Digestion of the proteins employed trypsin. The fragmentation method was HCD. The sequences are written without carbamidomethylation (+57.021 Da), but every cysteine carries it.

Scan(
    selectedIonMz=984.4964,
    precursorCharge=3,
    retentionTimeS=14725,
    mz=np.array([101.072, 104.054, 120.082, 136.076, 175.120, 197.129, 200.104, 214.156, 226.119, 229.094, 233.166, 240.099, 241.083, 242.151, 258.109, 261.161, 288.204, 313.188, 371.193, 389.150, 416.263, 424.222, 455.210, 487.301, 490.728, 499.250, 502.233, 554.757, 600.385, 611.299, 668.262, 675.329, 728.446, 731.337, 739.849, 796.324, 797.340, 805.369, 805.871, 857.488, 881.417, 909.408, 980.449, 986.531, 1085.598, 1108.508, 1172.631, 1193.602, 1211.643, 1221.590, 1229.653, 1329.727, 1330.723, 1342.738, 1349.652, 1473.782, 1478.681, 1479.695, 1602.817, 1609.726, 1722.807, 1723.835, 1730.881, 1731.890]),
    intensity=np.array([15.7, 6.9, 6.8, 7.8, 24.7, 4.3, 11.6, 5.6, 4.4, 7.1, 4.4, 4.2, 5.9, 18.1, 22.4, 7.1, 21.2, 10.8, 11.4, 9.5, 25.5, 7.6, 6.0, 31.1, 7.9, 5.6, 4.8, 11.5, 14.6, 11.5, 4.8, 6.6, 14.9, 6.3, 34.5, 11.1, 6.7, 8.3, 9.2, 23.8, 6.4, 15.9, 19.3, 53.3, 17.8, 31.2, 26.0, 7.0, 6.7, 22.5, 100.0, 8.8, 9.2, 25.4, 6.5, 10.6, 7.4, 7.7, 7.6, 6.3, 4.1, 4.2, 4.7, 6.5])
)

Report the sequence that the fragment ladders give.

Precursor neutral mass is 2950.467 Da (m/z 984.4964, charge state 3+).

The y series goes from the C-terminus, and its starting value is water plus a proton (19.018):
y1 175.120: +156.102 = R
y2 288.204: +113.084 = L/I
y3 416.263: +128.059 = Q
y4 487.301: +71.038 = A
y5 600.385: +113.084 = L/I
y6 728.446: +128.061 = Q
y7 857.488: +129.042 = E
y8 986.531: +129.043 = E
y9 1085.598: +99.067 = V
y10 1172.631: +87.033 = S
y11 1229.653: +57.022 = G
y12 1342.738: +113.085 = L/I
y13 1473.782: +131.044 = M
y14 1602.817: +129.035 = E
y15 1730.881: +128.064 = Q
The last y ion falls 1220.59 short of MH+, which corresponds to a stretch that the mass alone does not identify

Here is the b series, read from the N-terminus and starting from a proton (1.007):
b? 668.262: +667.255 = a stretch that the mass alone does not identify
b? 796.324: +128.062 = Q
b? 909.408: +113.084 = L/I
b? 980.449: +71.041 = A
b? 1108.508: +128.059 = Q
b? 1221.590: +113.082 = L/I
b? 1349.652: +128.062 = Q
b? 1478.681: +129.029 = E
b? 1609.726: +131.045 = M
b? 1722.807: +113.081 = L/I

That gives [gap 667.255]QLAQLQEMLGSVEEQLAQLR; these steps do not settle the rest. Leu and Ile weigh the same, so both are written L.

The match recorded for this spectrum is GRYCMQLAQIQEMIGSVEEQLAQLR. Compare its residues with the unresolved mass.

667.255 Da is GRYC[+57.0215]M, whose residues add up to 667.257.
Whole peptide: calculated 2950.446 Da, measured 2950.467.

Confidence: secure, 99%
Annotation: y1 +R at 175.120; y2 +L at 288.204; y3 +Q at 416.263; y4 +A at 487.301; y5 +L at 600.385; y6 +Q at 728.446; y7 +E at 857.488; y8 +E at 986.531; y9 +V at 1085.598; y10 +S at 1172.631; y11 +G at 1229.653; y12 +I at 1342.738; y13 +M at 1473.782; y14 +E at 1602.817; y15 +Q at 1730.881; b5 at 668.262; b6 +Q at 796.324; b7 +L at 909.408; b7++ at 455.210; b8 +A at 980.449; b8++ at 490.728; b9 +Q at 1108.508; b9++ at 554.757; b10 +I at 1221.590; b10++ at 611.299; b11 +Q at 1349.652; b11++ at 675.329; b12 +E at 1478.681; b12++ at 739.849; b13 +M at 1609.726; b13++ at 805.369; b14 +I at 1722.807; y11-H2O at 1211.643; b12-NH3++ at 731.337; b15-H2O++ at 881.417; a10 at 1193.602; internal-AQ at 200.104; internal-QL-CO at 214.156; internal-QE-H2O at 240.099; internal-QL at 242.151; internal-QE at 258.109; internal-QLA at 313.188; internal-IQE at 371.193; internal-QEM at 389.150; internal-QIQE at 499.250; internal-IQEM at 502.233; imm Q at 101.072; imm M at 104.054; imm Y at 136.076; b13++ isotope at 805.871; b12 isotope at 1479.695; y15 isotope at 1731.890